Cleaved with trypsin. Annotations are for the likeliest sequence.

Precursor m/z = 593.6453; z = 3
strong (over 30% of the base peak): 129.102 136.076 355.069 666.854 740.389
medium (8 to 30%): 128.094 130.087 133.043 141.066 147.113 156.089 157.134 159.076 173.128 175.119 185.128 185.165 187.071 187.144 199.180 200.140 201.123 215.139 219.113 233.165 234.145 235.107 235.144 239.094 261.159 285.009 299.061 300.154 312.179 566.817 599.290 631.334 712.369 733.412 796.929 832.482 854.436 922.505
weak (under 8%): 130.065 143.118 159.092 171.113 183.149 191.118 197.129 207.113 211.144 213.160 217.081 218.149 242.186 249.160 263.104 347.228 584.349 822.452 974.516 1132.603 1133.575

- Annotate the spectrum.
  147.113 y1 +K, 234.145 y2 +S, 347.228 y3 +I, 733.412 y7, 832.482 y8 +V, 566.817 y11++ +GDK, 631.334 y12++ +E, 666.854 y13++ +A, 740.389 y14++ +F, 796.929 y15++ +I, 854.436 y16++ +D, 187.071 b2 +AD, 300.154 b3 +I, 129.102 y1-H2O, 130.087 y1-NH3, 201.123 y4-NH3++, 159.076 a2

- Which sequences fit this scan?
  {"ADIFAEGDKVDVTAISK": 0.99}

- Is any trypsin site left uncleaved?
  Cleavage was missed after K9, for a total of 1.

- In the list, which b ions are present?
  b2 and b3.

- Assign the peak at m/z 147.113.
  For m/z 147.113, the assignment is y1: the last residue (K), charge 1+.

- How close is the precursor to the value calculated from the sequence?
  m/z calculated: 593.6439. Resulting error: +2.4 ppm.